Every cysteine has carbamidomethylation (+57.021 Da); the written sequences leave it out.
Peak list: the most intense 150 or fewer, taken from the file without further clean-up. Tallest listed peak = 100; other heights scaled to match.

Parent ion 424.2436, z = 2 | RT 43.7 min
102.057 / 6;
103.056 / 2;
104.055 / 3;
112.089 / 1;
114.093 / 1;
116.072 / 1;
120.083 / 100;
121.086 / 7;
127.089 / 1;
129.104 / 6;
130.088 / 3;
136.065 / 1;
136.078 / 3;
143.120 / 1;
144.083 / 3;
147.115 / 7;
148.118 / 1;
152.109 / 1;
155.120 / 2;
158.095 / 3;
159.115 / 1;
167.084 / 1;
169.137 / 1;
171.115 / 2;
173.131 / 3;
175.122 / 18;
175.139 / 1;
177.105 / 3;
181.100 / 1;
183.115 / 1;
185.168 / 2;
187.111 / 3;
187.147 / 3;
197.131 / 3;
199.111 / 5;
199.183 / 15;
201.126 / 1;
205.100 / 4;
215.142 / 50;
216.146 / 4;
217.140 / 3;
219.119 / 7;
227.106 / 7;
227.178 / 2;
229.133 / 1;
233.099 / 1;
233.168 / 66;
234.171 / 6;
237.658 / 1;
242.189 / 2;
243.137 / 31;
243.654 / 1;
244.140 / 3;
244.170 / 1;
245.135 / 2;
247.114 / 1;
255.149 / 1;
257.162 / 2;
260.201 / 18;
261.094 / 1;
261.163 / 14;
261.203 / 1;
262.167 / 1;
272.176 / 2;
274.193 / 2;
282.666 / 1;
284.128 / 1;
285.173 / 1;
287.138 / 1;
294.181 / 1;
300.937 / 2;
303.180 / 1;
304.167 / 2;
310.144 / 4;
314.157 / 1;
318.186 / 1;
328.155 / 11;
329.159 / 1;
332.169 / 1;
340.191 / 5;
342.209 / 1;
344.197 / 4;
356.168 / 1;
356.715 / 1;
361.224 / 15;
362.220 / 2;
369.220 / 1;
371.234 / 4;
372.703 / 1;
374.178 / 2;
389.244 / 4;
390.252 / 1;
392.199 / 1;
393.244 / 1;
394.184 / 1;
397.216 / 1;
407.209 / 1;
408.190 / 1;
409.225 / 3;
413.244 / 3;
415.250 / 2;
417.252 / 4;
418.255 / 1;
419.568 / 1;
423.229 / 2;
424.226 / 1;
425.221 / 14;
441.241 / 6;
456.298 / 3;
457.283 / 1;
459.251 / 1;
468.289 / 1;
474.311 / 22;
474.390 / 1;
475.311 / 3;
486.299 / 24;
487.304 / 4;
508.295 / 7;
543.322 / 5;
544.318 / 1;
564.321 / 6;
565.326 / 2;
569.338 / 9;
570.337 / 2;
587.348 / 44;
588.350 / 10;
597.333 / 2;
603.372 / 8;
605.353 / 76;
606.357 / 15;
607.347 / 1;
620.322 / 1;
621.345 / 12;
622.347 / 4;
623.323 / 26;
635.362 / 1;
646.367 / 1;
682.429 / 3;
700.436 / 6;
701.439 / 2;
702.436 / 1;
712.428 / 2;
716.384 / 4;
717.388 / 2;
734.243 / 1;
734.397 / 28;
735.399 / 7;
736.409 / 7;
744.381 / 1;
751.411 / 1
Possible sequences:
1. LEMLSVR (prob. 99%)
Modified residues: none; Formula: C36H66N10O11S; Calculated mass: 846.4633 Da; Precursor mass error: +11.0 ppm; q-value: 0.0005; Protein: Putative Serine/threonine-protein kinase RsbT (BTBSAS_10302, A0A1D2KXX5)
Fragment annotation: 102.057 imm E, 104.055 imm M, 112.089 imm R-NH3, 158.095 y1-NH3, 175.122 y1, 215.142 a2, 216.146 a2 M+1, 237.658 y4^2, 243.137 b2, 244.140 b2 M+1, 257.162 y2-NH3, 274.193 y2, 303.180 y5^2, 314.157 int(MLS-H2O), 332.169 int(MLS), 344.197 y3-NH3, 356.168 b3-H2O, 361.224 y3, 374.178 b3, 456.298 y4-H2O, 457.283 y4-NH3, 474.311 y4, 475.311 y4 M+1, 587.348 y5-H2O, 588.350 y5-H2O M+1, 605.353 y5, 606.357 y5 M+1, 716.384 y6-H2O, 717.388 y6-H2O M+1, 734.397 y6, 735.399 y6 M+1

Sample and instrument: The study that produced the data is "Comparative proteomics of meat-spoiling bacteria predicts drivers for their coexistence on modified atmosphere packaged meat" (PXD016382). Sample conditions: material: bacterial cells; medium: meat simulation medium; time: exponential growth phase. Proteins were cut into peptides with trypsin. Peptides were fragmented with HCD and the spectra were recorded on Q Exactive HF-X.